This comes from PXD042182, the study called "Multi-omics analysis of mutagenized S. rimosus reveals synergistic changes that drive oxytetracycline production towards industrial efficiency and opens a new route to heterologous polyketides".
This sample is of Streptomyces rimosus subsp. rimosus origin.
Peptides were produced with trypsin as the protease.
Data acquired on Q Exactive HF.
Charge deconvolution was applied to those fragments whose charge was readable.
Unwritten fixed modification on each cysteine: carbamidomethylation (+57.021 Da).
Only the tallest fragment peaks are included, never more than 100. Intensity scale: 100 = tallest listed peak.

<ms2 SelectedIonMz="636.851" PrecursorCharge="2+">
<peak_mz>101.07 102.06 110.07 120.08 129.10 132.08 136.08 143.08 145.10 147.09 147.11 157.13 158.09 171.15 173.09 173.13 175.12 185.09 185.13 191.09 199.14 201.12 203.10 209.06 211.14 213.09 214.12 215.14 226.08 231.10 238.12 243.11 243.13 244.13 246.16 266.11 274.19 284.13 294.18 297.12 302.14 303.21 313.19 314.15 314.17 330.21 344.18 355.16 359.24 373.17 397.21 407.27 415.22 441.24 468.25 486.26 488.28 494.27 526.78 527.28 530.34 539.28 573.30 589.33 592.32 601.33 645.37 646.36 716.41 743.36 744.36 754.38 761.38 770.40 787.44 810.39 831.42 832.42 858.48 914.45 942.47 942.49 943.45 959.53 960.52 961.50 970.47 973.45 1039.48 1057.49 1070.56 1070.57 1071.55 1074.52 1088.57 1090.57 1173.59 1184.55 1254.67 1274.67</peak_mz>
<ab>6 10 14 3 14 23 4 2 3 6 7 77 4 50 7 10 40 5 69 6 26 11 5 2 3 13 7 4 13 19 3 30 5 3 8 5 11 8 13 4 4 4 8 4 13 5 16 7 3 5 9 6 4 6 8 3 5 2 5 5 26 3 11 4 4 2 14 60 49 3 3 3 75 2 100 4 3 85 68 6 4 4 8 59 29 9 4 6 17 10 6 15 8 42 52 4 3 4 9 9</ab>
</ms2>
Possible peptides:
1) ALETAAADNLKR [99%]
PTMs: none; Molecular formula: C53H93N17O19; Theoretical neutral mass: 1271.6834 Da; From protein: NAD/NADP-dependent betaine aldehyde dehydrogenase (betB1, A0ABY3Z0Z9); Protein positions: 244-255; Taxon: Streptomyces rimosus; Measured neutral mass: 1271.687 Da; Residues whose order the peaks leave open: N9-L10
Fragment ions: 102.06 imm(E); 143.08 int. AA; 145.10 int. TA-CO; 157.13 a2; 158.09 y1-NH3; 173.09 int. TA; 175.12 y1; 185.13 b2; 203.10 int. ET-CO; 213.09 int. ET-H2O; 214.12 int. AAA; 215.14 int. LE-CO; 231.10 int. ET; 243.13 int. LE; 244.13 int. TAA; 284.13 int. ETA-H2O; 302.14 int. ETA; 303.21 y2; 314.17 b3; 344.18 int. LET; 373.17 int. ETAA; 397.21 b4-H2O; 415.22 b4; 468.25 b5-H2O; 486.26 b5; 530.34 y4; 592.32 y11-H2O²⁺; 601.33 y11²⁺; 645.37 y5; 716.41 y6; 743.36 b8; 787.44 y7; 858.48 y8; 959.53 y9; 1070.56 y10-H2O; 1071.55 y10-NH3; 1088.57 y10